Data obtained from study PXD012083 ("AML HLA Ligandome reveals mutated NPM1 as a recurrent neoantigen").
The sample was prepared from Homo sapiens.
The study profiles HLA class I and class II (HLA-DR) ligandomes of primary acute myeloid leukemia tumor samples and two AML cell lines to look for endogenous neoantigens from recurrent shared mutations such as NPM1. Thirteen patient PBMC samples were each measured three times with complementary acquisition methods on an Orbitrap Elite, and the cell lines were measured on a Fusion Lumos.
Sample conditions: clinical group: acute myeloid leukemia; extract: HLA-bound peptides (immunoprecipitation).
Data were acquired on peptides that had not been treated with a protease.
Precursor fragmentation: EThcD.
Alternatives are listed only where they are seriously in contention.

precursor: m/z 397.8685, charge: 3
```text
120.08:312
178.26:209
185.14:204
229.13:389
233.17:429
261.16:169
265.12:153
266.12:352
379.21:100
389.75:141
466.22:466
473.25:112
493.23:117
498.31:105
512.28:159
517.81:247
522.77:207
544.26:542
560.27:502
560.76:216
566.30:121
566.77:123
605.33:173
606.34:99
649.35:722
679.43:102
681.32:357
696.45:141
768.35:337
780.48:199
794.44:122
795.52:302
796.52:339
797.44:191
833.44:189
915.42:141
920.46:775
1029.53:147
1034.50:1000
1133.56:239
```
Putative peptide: FLFSHSPSNR (99%)
Modifications: none | Molecular formula: C54H78N16O15 | Precursor error: +0.3 ppm | Bond coverage: 9 of 9 | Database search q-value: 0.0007 | Source protein: V-type proton ATPase 116 kDa subunit a 3 (TCIRG1, Q13488) | Stretches of unproven order: none
Fragment matches: 1034.50 c9 | 920.46 c8 | 649.35 c5 | 544.26 z5 | 466.22 y8^2 | 233.17 a2 | 681.32 z6 | 768.35 z7 | 120.08 immonium F | 522.77 y9^2 | 833.44 c7 | 261.16 b2 | 512.28 c4 | 915.42 z8 | 473.25 y4